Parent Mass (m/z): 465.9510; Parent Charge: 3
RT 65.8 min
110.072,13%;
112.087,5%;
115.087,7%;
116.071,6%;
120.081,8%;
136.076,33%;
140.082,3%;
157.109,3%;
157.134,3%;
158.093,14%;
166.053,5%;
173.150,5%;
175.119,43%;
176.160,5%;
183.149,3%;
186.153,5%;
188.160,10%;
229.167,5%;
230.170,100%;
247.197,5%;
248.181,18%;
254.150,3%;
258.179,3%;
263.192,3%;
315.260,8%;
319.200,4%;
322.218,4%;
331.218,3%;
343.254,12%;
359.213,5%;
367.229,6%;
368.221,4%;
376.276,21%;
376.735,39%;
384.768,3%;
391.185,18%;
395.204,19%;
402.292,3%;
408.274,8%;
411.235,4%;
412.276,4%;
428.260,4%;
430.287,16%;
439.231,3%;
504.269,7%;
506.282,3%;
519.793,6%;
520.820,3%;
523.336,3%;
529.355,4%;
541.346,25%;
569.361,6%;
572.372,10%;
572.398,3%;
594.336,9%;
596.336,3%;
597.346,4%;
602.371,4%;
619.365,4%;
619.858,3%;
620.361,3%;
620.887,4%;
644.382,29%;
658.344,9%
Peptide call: [+229.1629]-LSVDYGRK[+229.1629] [fairly high]
Modifications: a TMT 6/10/11-plex tag on the N-terminus and a TMT 6/10/11-plex tag on K8
Elemental formula: C57[13C]8H108N14[15N]2O17
Calculated mass: 1394.8287 Da
Explained intensity: 46%
Bond coverage: 5 of 7
Measured neutral mass: 1394.831 Da
Residues the ladder does not order: Y5-R7
Fragment annotation:
- immonium R-NH3, 112.087
- immonium Y, 136.076
- whole tag, 230.170
- y2-NH3^2, 258.179
- a1, 315.260
- b1, 343.254
- y4-NH3^2, 368.221
- y1, 376.276
- y4^2, 376.735
- a2, 402.292
- b2-H2O, 412.276
- b2, 430.287
- b3, 529.355
- y3-NH3, 572.372
- b4, 644.382

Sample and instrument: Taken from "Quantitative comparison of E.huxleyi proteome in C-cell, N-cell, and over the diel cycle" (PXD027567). Origin (species): Emiliania huxleyi. Enzyme: trypsin. Fragmentation: HCD; instrument: Q Exactive HF.